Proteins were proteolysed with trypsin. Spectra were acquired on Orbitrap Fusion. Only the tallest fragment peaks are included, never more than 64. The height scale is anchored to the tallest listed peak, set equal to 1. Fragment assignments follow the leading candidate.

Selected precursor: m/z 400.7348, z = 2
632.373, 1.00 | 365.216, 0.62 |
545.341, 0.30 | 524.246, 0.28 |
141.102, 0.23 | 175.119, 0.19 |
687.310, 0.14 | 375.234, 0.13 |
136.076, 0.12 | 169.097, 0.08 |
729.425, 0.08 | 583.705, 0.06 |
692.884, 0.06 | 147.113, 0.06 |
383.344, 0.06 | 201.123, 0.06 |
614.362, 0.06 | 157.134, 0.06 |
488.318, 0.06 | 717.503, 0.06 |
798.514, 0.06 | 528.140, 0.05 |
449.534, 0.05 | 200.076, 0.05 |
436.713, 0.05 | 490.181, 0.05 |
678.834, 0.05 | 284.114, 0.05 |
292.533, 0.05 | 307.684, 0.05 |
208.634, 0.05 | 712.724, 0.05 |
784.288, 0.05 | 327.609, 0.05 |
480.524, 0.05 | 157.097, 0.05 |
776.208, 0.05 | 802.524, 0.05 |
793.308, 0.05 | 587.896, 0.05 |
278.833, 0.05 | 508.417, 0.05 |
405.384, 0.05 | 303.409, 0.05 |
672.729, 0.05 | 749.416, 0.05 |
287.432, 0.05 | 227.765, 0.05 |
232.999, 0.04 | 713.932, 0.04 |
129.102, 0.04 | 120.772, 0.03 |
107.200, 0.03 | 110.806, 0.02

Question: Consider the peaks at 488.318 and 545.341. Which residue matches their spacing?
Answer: Here the gap is 57.023, a match for glycine (G) with its residue mass of 57.021.

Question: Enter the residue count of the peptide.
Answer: 8 residues long.

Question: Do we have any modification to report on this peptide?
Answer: No, nothing to report.

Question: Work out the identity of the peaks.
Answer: 175.119 y1; 375.234 y3; 488.318 y4; 545.341 y5; 632.373 y6; 729.425 y7; 365.216 y7 2+; 169.097 b2; 614.362 y6-H2O; 307.684 y6-H2O 2+; 141.102 a2; 201.123 internal LS

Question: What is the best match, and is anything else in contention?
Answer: APSGLSLR
Assignment confidence: confident

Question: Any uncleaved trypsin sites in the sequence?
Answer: It has none.

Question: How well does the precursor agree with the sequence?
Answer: The expected m/z is 400.7349, making the error -0.2 ppm.

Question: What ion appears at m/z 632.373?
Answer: The peak at m/z 632.373 is y6: the last 6 residues (SGLSLR), charge 1+.